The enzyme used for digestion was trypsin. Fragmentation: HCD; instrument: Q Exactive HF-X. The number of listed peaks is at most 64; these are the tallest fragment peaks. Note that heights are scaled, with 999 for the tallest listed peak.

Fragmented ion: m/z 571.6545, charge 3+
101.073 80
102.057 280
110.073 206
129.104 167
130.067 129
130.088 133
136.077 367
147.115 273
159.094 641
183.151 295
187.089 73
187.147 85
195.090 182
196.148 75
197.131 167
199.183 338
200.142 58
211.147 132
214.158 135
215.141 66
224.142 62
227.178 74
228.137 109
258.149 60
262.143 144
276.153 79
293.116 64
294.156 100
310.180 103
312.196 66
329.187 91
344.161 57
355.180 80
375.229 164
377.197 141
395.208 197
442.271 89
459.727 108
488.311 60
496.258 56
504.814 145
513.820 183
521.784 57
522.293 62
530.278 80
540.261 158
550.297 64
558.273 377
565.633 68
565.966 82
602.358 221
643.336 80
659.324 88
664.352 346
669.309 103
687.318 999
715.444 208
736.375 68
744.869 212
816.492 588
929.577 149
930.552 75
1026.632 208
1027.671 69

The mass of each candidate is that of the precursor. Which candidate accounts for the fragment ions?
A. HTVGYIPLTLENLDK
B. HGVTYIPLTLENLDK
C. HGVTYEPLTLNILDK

HGVTYEPLTLNILDK (C).

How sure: secure
Peaks accounted for: y1 +K at 147.12, y2 +D at 262.14, y3 +L at 375.23, y4 +I at 488.31, y5 +N at 602.36, y6 +L at 715.44, y7 +T at 816.49, y8 +L at 929.58, y9 +P at 1026.63, y9^2 at 513.82, b2 +HG at 195.09, b3 +V at 294.16, b4 +T at 395.21, b5 +Y at 558.27, b6 +E at 687.32, b6^2 at 344.16, y1-H2O at 129.10, y1-NH3 at 130.09, y9-H2O^2 at 504.81, b4-H2O at 377.20, b5-H2O at 540.26, b6-H2O at 669.31, a5 at 530.28, a6 at 659.32, PL-CO internal at 183.15, LT-CO internal at 187.15, LT-H2O internal at 197.13, IL-CO internal at 199.18, LN-CO internal at 200.14, PL internal at 211.15, LT internal at 215.14, IL internal at 227.18, LN internal at 228.14, GVT internal at 258.15, YE internal at 293.12, PLT internal at 312.20, TLN internal at 329.19, LTLN internal at 442.27, imm E at 102.06, imm H at 110.07, imm Y at 136.08